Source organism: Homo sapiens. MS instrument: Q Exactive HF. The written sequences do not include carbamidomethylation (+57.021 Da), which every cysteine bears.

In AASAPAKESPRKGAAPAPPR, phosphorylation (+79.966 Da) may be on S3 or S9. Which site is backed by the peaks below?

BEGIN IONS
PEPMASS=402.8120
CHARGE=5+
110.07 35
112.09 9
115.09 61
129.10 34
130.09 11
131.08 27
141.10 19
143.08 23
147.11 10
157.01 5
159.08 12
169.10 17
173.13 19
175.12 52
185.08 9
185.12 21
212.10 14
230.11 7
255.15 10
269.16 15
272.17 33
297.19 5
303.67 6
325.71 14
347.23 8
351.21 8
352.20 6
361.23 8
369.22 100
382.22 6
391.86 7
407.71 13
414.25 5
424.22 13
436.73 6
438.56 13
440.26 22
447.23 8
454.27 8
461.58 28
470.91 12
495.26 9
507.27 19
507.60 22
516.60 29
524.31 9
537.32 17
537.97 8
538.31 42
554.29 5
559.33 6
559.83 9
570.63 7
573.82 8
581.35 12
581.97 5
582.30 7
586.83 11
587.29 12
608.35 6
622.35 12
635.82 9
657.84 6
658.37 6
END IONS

Localized to S9: AASAPAKES[Phospho]PRKGAAPAPPR. The evidence from b3 at 230.11 and y16+++ at 570.63 fits S9 and not S3.

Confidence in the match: 95%
Identified fragments: 112.09 -> immonium R-NH3, 115.09 -> a2, 143.08 -> b2, 175.12 -> y1, 185.12 -> y3++, 212.10 -> b3-H2O, 230.11 -> b3, 255.15 -> y2-NH3, 269.16 -> y5++, 272.17 -> y2, 297.19 -> int. PAK, 351.21 -> y3-H2O, 352.20 -> y3-NH3, 369.22 -> y3, 440.26 -> y4, 537.32 -> y5, 559.33 -> y11++, 570.63 -> y16+++, 581.35 -> int. PRKGAA, 608.35 -> y6, 658.37 -> y13-H3PO4++